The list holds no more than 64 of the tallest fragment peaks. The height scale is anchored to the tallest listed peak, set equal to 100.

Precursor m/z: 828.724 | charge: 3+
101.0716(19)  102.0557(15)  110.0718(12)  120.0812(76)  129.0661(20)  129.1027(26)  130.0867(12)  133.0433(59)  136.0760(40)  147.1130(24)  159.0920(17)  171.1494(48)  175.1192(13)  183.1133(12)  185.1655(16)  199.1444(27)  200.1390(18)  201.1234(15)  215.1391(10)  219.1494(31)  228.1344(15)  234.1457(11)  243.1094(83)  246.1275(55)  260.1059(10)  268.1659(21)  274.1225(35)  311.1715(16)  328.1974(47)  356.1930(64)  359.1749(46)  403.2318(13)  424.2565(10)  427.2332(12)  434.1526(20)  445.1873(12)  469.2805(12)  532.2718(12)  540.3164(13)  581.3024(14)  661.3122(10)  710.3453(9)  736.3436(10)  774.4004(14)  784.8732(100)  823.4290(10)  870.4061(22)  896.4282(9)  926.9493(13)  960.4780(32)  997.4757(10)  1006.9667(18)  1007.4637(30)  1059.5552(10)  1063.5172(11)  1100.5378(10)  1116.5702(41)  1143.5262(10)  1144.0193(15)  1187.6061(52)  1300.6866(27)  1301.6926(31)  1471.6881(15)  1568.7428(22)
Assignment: VVC[Carbamidomethyl]IC[Carbamidomethyl]LGNPPETFTWEYRDK (confidence 0.99)
Formula: C111H166N28O33S2
Calculated monoisotopic mass: 2483.1614 Da
Intensity explained: 46%
Protein's organism: Homo sapiens
Observed mass: 2483.150 Da
Residues the ladder does not order: G7-N8, P10-F13, Y17-D19
Marked peaks:
- y1, 147.11
- y4, 581.30
- y5, 710.35
- y6, 896.43
- y7, 997.48
- y11, 1471.69
- y11^2+, 736.34
- y12, 1568.74
- y12^2+, 784.87
- y14^2+, 870.41
- y15^2+, 926.95
- y16^2+, 1006.97
- y18^2+, 1143.53
- b2, 199.14
- b3, 359.17
- y1-H2O, 129.10
- y1-NH3, 130.09
- a2, 171.15
- internal-C[Carbamidomethyl]IC[Carbamidomethyl], 434.15
- internal-C[Carbamidomethyl]LGN, 445.19
- E immonium, 102.06
- F immonium, 120.08
- C(cam) immonium, 133.04
- Y immonium, 136.08
- W immonium, 159.09
- y16^2+ M+1, 1007.46
- y18^2+ M+1, 1144.02

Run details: The sample derives from Homo sapiens. MS2 fragmentation method: HCD.